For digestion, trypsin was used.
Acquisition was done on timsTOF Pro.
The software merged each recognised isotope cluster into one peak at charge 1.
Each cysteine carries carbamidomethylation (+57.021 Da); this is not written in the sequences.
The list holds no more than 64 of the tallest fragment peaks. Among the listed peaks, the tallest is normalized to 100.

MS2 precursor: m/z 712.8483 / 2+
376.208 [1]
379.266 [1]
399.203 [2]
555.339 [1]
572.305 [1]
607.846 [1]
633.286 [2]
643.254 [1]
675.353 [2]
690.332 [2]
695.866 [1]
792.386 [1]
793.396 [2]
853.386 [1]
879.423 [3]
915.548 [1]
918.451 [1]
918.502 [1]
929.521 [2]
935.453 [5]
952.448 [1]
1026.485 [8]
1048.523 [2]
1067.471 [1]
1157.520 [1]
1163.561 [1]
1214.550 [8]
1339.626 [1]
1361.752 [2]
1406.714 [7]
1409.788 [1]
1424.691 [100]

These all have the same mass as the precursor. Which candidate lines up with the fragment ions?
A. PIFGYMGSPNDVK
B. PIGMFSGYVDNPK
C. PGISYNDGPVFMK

Option B, PIGMFSGYVDNPK.

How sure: near certain, 99%
Peak annotations:
399.203: b4
572.305: y5
690.332: b7
792.386: y7
853.386: b8
879.423: y8
952.448: b9
1026.485: y9
1067.471: b10
1157.520: y10
1214.550: y11
1424.691: parent